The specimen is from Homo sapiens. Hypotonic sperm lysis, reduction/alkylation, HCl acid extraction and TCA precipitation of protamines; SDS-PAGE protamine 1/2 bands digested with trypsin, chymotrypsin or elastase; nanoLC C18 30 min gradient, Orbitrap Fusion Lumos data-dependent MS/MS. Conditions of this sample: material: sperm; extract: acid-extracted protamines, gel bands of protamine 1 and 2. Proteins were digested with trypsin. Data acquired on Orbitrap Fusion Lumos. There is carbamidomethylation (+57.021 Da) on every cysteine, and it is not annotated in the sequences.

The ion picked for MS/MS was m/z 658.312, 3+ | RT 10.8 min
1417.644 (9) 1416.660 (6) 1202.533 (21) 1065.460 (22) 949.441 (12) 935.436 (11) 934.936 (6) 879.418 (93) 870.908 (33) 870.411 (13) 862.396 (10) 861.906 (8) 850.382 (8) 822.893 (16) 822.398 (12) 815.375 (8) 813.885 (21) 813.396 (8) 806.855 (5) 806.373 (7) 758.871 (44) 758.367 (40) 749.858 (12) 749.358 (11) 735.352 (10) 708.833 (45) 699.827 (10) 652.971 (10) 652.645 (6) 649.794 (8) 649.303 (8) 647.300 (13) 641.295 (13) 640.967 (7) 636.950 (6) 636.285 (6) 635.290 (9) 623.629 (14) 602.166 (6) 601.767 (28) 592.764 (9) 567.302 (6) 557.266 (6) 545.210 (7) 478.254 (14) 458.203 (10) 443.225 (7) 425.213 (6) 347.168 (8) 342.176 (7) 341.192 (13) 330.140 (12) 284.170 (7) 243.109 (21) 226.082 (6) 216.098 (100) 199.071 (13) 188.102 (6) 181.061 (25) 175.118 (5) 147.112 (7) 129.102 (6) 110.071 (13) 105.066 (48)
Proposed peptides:
1. SQNQVTIHSQDQEHGHK, probability 99%
Modifications: none
Molecular formula: C80H125N29O30
Calculated mass: 1971.9147 Da
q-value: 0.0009
Protein: Semenogelin-2 (SEMG2, Q02383)
Taxon: Homo sapiens
Observed mass: 1971.914 Da
Residues the ladder does not order: S1-Q2, T6-I7, S9-Q10, Q12-E13
Fragment ions:
147.112: y1
284.170: y2
341.192: y3
478.254: y4
735.352: y6
850.382: y7
1065.460: y9
1202.533: y10
601.767: y10++
1416.660: y12
708.833: y12++
758.367: y13++
822.398: y14++
879.418: y15++
216.098: b2
330.140: b3
458.203: b4
557.266: b5
129.102: y1-H2O
592.764: y10-H2O++
649.303: y11-H2O++
649.794: y11-NH3++
699.827: y12-H2O++
749.358: y13-H2O++
749.858: y13-NH3++
813.396: y14-H2O++
813.885: y14-NH3++
870.411: y15-H2O++
870.908: y15-NH3++
934.936: y16-NH3++
199.071: b2-NH3
188.102: a2
243.109: internal QN
342.176: internal NQV
443.225: internal NQVT
110.071: H immonium
758.871: y13++ isotope
822.893: y14++ isotope
935.436: y16-NH3++ isotope